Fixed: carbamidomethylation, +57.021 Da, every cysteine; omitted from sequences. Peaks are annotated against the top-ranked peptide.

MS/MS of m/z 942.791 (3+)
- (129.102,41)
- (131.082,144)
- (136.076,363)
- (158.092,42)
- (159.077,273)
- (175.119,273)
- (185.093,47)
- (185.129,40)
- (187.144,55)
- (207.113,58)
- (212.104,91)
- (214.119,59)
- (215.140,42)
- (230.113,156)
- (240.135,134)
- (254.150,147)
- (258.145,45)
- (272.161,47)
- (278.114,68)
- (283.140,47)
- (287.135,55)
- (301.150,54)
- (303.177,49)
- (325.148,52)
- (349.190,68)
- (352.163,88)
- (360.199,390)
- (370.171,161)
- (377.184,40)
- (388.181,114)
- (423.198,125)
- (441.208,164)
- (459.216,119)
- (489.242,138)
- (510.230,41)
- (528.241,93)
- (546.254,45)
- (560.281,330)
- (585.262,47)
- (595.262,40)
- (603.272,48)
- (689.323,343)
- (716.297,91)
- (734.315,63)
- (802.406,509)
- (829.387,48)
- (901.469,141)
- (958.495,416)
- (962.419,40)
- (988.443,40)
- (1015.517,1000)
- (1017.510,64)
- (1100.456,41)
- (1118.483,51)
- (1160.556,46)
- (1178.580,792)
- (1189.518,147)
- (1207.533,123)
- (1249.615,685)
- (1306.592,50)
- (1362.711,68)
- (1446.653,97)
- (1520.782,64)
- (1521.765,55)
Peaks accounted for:
131.082  a2
136.076  immonium Y
158.092  y1-NH3
159.077  b2
175.119  y1
185.129  internal LA
187.144  internal TL-CO
212.104  b3-H2O
214.119  internal GGV
215.140  internal TL
230.113  b3
240.135  internal SAV-H2O
254.150  internal GTL-H2O
258.145  internal SAV
272.161  internal GTL
278.114  internal YGG
287.135  b4
301.150  internal AAGT
303.177  y2
360.199  y3
370.171  b5-H2O
377.184  internal YGGV
388.181  b5
441.208  b6-H2O
459.216  b6
489.242  y4
528.241  b7-H2O
546.254  b7
560.281  y5
585.262  b8-H2O
603.272  b8
689.323  y6
716.297  b9-H2O
734.315  b9
802.406  y7
829.387  b10-H2O
901.469  y8
958.495  y9
962.419  b11
1015.517  y10
1118.483  b13-H2O
1160.556  y11-H2O
1178.580  y11
1189.518  b14-H2O
1207.533  b14
1249.615  y12
1306.592  b15
1362.711  y13
1446.653  b17-H2O
1520.782  y15
Likeliest peptide: SAAGTASGMLDSSAVGTLAYGGVIEAEGQR
How sure: very strong, 99%
PTMs: none; Elemental formula: C117H192N34O45S; Theoretical neutral mass: 2825.3502 Da; Matched intensity: 91%; Backbone bonds with an ion: 24 of 29; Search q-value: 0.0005; Protein match: Membrane protein (H16_A0993, Q0KCY5); Residues: 125-154; Stretches of unproven order: S1-A2, L10-D11, S12-A14, G16-T17

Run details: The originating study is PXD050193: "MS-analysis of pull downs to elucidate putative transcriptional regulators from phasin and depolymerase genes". The sample material stems from Cupriavidus necator H16. The sample: strain: Re2058/pCB113 (derived from H16); material: promoter pull-down eluate from crude protein extract; medium: mineral salts medium with canola oil and urea; treatment: promoter DNA pull-down. The digest was prepared with trypsin. MS used: Q Exactive HF. Where isotope peaks gave a fragment's charge, it was converted to its singly charged m/z.